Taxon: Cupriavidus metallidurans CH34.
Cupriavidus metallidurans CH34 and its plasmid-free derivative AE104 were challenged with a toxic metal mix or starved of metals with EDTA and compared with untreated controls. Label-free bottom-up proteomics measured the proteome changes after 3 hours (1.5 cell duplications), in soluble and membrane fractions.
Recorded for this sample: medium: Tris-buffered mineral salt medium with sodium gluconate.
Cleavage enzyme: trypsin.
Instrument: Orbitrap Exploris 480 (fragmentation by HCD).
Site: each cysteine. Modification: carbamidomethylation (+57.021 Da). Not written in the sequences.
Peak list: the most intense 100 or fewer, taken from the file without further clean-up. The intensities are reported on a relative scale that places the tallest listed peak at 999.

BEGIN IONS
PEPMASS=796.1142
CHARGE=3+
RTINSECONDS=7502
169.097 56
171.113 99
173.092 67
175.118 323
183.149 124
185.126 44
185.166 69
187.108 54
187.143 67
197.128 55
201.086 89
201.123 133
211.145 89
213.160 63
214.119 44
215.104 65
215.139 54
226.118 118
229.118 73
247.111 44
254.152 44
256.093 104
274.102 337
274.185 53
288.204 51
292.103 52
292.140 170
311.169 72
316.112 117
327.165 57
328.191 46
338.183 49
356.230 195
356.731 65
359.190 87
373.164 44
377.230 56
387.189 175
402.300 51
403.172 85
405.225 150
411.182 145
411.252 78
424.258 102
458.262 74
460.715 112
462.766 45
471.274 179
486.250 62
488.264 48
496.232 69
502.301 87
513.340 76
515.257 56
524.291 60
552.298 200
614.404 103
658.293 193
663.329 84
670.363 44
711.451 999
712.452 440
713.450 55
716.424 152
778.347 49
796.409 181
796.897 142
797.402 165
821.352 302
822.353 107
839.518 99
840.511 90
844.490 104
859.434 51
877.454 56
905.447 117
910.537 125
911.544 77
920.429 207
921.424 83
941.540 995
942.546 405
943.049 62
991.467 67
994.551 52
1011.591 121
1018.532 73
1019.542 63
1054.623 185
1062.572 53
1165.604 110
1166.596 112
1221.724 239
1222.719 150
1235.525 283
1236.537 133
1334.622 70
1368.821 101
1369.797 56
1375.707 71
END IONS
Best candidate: ASDLVQPGHIFPLTAQPGGVLIR
Confidence: very strong
Modified residues: none; Calculated mass: 2385.3169 Da; Precursor error: +1.6 ppm; Explained intensity: 40%; Backbone bonds with an ion: 13 of 22; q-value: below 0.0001
Peaks accounted for: y1 at 175.118, internal GGV at 214.119, b3-H2O at 256.093, b3 at 274.102, y2 at 288.204, internal PGH at 292.140, internal PGGV at 311.169, y7²⁺ at 356.230, y7²⁺ isotope at 356.731, a4 at 359.190, b4 at 387.189, internal PGHI at 405.225, internal PGGVL at 424.258, a5 at 458.262, b5 at 486.250, y6 at 614.404, y7 at 711.451, y7 isotope at 712.452, y7 2nd isotope at 713.450, y8 at 839.518, a9 at 877.454, b9 at 905.447, y9 at 910.537, y9 isotope at 911.544, y10-NH3 at 994.551, y10 at 1011.591, b10 at 1018.532, b10 isotope at 1019.542, b11 at 1165.604, y12 at 1221.724, y12 isotope at 1222.719, y13 at 1368.821
Looks chimeric with: HASNTFYVAEDVLPQTLEVVR/3 at m/z 796.75, with y2 at 274.185, y4 at 502.301, b6 at 658.293, b7 at 821.352, y7 at 844.490, b8 at 920.429, y8 at 941.540, b9 at 991.467, y9 at 1054.623, b11 at 1235.525